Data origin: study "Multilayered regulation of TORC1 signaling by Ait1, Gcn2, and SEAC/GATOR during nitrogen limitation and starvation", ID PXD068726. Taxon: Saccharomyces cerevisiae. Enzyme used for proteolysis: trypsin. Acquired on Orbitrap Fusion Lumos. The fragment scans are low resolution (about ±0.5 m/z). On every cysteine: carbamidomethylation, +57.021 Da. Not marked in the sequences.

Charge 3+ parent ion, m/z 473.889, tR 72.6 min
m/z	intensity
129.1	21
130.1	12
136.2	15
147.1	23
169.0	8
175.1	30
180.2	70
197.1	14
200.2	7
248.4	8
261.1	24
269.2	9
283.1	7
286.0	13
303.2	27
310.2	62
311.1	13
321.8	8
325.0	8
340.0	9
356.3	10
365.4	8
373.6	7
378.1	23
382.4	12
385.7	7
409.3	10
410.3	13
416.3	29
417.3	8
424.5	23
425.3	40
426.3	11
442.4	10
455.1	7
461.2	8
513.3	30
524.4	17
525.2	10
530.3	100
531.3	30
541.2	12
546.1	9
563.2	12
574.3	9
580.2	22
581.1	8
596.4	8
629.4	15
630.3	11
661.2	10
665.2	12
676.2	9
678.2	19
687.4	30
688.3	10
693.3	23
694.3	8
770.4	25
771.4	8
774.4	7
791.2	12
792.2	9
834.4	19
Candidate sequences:
1. NGS[Phospho]HSDLVNLQR 0.90
2. NGSHS[Phospho]DLVNLQR 0.05
These differ only in where the modification sits.
PTMs: phosphorylation on S3
Theoretical neutral mass: 1418.6304 Da
Explained intensity: 39%
Bond coverage: 8 of 11
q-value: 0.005
Species: Saccharomyces cerevisiae
Measured neutral mass: 1418.645 Da
Order not shown by the fragments: N1-S3, H4-S5
Fragment matches (best match): 530.3 = y4, 175.1 = y1, 513.3 = y4-17, 531.3 = y4 iso1, 416.3 = y3, 303.2 = y2, 378.1 = b4-98, 693.3 = b7-98, 580.2 = b6-98, 678.2 = b6, 629.4 = y5, 563.2 = b5, 541.2 = y9^2+, 791.2 = b7, 546.1 = b5-17, 574.3 = b11-98^2+, 694.3 = b7-98 iso1, 417.3 = y3 iso1, 581.1 = b6-98 iso1, 774.4 = b7-17